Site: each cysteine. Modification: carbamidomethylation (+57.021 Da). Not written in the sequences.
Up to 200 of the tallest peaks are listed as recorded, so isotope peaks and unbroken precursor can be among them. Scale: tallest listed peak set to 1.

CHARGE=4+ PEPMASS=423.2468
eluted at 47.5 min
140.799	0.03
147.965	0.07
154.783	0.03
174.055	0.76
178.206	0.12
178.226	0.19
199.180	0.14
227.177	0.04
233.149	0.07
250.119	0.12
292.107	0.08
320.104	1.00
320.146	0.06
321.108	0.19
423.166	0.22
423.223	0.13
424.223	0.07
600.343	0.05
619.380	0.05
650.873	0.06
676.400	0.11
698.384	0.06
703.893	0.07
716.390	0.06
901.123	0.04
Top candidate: LLYNRPGTVSSLK[+114.0429]K - 55%
Assignments: a2 (199.180); b2 (227.177); y11²⁺ (650.873); y5 (676.400)

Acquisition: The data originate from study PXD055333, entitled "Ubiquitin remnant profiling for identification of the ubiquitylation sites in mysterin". Source species: Homo sapiens. Experimental condition: strain: HEK293T; material: cells; extract: K-ε-GG ubiquitin remnant peptide enrichment. Proteolysis was carried out with trypsin. Acquisition details: instrument Orbitrap Fusion Lumos, fragmentation HCD.